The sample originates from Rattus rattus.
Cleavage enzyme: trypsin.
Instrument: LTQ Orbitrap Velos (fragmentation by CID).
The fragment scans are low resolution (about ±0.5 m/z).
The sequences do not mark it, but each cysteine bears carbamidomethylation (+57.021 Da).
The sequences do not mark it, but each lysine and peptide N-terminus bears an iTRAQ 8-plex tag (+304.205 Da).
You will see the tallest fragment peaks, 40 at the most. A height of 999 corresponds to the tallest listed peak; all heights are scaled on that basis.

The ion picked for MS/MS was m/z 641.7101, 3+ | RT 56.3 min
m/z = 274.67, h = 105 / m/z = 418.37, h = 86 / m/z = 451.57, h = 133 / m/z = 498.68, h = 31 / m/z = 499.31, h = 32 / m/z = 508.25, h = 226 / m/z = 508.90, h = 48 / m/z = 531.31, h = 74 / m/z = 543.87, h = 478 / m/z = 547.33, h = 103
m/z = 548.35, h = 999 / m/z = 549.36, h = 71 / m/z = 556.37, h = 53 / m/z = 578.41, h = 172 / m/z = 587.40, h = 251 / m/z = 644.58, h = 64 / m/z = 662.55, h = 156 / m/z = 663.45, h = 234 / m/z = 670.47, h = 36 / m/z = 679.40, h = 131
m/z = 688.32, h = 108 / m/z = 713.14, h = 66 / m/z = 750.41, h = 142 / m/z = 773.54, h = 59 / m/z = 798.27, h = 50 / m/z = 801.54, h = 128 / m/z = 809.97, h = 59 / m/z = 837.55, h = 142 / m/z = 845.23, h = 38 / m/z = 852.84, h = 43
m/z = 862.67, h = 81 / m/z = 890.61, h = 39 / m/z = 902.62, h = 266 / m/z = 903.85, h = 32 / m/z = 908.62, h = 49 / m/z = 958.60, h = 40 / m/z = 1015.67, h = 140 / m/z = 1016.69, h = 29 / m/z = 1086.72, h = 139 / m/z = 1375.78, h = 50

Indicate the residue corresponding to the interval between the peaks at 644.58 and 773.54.
With a residue mass of 129.04, glutamate (E) matches the gap of 128.96.

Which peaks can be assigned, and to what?
ion	m/z
y2(2+)	274.67
b1	418.37
b6-H2O(2+)	499.31
b6(2+)	508.25
b7(2+)	543.87
y2	548.35
y2 isotope	549.36
b8-H2O(2+)	578.41
b8(2+)	587.40
b3	644.58
y3	663.45
b10-H2O(2+)	679.40
y4	750.41
b4	773.54
y5	837.55
y6-H2O	890.61
b5	902.62
y6	908.62
b6	1015.67
b6 isotope	1016.69
b7	1086.72
b10	1375.78

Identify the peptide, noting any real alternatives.
ILLEELASSDPK [99%]

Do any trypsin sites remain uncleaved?
Zero.